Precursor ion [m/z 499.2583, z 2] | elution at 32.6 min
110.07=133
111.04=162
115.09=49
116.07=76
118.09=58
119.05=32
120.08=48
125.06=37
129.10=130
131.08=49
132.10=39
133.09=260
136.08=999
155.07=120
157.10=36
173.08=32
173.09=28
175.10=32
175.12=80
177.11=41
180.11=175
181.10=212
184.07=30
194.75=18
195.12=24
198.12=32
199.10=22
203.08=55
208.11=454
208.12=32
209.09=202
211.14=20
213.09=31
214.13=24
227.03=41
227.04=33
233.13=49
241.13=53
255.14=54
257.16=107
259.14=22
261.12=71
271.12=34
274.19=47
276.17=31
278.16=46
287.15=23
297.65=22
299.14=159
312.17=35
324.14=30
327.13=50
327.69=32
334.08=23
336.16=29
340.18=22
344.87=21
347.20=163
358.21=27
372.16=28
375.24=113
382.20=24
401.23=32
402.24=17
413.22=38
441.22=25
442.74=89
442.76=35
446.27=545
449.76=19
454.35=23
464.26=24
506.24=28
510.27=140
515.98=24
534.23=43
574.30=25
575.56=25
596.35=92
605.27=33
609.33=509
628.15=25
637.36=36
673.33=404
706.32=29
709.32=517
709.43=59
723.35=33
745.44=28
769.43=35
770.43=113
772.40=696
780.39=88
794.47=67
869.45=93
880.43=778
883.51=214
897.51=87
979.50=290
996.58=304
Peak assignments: 118.09 = y1, 274.19 = y2, 375.24 = y3, 446.27 = y4, 609.33 = y5, 772.40 = y6, 869.45 = y7, 880.43 = b7, 257.16 = y2-17, 358.21 = y3-17, 208.11 = b2-18, 209.09 = b2-17, 372.16 = b3-17, 534.23 = b4-18, 605.27 = b5-18, 706.32 = b6-18, 198.12 = a2, 173.09 = internal-AT, 233.13 = internal-PY-28, 261.12 = internal-PY, 299.14 = internal-YY-28, 327.13 = internal-YY, 336.16 = internal-YAT, 136.08 = immonium Y
Likeliest peptide: QPYYATRV (99%)
Modifications: none
Formula: C46H68N12O13
Calculated mass: 996.5029 Da
Matched intensity: 48%
Bond coverage: 7 of 7
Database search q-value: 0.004
Protein match: Tyrosine-protein phosphatase non-receptor type 6 (PTPN6, P29350)
Taxon: Homo sapiens
Residues the ladder does not order: none

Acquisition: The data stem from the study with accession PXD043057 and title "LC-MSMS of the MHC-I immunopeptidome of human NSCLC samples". Sample from Homo sapiens. Conditions of this sample: material: lung tumor tissue; clinical group: non-small cell lung carcinoma; extract: MHC class I immunoprecipitation (W6/32), eluted peptides. The spectra come from peptides that were not subjected to protease digestion. For these measurements the instrument was orbitrap.